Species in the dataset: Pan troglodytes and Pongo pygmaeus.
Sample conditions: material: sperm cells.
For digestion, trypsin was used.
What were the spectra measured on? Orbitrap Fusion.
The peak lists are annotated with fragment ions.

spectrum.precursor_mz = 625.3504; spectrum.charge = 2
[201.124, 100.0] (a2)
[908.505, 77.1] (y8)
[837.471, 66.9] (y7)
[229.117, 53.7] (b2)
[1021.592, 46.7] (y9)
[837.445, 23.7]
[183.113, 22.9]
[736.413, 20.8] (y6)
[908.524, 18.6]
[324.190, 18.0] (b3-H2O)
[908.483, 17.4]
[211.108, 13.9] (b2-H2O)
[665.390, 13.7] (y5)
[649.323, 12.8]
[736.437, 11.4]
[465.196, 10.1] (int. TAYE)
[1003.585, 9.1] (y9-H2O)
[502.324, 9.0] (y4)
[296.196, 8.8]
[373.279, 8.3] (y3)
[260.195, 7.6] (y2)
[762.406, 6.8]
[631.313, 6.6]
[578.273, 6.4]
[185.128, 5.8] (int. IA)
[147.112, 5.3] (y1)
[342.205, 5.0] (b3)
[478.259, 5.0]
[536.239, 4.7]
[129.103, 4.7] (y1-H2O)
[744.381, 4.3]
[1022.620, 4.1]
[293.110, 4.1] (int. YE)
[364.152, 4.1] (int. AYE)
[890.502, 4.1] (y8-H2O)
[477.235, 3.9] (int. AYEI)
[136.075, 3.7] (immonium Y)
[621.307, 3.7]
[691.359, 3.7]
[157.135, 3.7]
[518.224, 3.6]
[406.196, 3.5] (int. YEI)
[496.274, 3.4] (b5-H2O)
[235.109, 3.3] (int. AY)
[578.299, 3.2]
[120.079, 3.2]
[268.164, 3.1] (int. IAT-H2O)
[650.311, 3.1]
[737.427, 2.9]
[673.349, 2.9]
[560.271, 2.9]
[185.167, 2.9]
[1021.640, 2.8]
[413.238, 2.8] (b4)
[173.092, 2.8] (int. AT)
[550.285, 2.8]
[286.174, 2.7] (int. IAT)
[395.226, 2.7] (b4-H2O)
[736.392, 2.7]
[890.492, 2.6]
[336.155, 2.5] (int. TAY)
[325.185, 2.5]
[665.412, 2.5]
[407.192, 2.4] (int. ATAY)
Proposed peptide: EVIATAYEIIK 0.99
Modified residues: none; Chemical formula: C58H96N12O18; Bonds covered: 9 of 10; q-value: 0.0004; Precursor neutral mass: 1248.686 Da; Order not shown by the fragments: E1-V2